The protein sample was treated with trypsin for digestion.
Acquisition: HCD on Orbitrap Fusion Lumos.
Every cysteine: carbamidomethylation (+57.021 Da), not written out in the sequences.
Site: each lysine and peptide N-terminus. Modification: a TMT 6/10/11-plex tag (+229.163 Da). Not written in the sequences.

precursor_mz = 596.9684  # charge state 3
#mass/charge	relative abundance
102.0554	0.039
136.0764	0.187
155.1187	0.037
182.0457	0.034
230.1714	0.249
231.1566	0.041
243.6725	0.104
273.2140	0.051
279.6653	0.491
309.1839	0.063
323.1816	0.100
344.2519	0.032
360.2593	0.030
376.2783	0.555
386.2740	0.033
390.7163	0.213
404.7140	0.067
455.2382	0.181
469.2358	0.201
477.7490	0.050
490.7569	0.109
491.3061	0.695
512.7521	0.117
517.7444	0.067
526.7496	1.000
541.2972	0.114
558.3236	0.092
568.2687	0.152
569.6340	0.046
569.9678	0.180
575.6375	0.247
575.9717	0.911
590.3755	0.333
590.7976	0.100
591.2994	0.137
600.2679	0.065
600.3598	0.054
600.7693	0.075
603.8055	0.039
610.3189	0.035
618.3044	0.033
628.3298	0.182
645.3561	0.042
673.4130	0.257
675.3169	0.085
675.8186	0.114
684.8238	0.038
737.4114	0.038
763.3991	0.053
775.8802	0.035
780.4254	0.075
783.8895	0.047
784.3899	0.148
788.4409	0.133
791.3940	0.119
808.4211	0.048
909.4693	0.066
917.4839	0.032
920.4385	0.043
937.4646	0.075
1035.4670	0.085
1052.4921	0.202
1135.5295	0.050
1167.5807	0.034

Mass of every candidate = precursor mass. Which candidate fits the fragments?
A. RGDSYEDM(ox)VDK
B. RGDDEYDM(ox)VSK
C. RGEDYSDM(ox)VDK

Answer: A

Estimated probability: 0.99
Annotation:
376.2783: y(1)
491.3061: y(2)
590.3755: y(3)
737.4114: y(4)
386.2740: b(1)
558.3236: b(3)
279.6653: b(3)(2+)
645.3561: b(4)
323.1816: b(4)(2+)
808.4211: b(5)
404.7140: b(5)(2+)
937.4646: b(6)
469.2358: b(6)(2+)
1052.4921: b(7)
526.7496: b(7)(2+)
600.2679: b(8)(2+)
673.4130: y(4)-CH4SO
788.4409: y(5)-CH4SO
917.4839: y(6)-CH4SO
1167.5807: y(8)-CH4SO
541.2972: b(3)-NH3
628.3298: b(4)-NH3
791.3940: b(5)-NH3
920.4385: b(6)-NH3
1035.4670: b(7)-NH3
517.7444: b(7)-H2O(2+)
1135.5295: b(8)-CH4SO
780.4254: a(5)
909.4693: a(6)
575.6375: p-CH4SO(3+)
591.2994: p-NH3(3+)
102.0554: imm. E
136.0764: imm. Y
230.1714: tag ion
600.7693: b(8)(2+)+i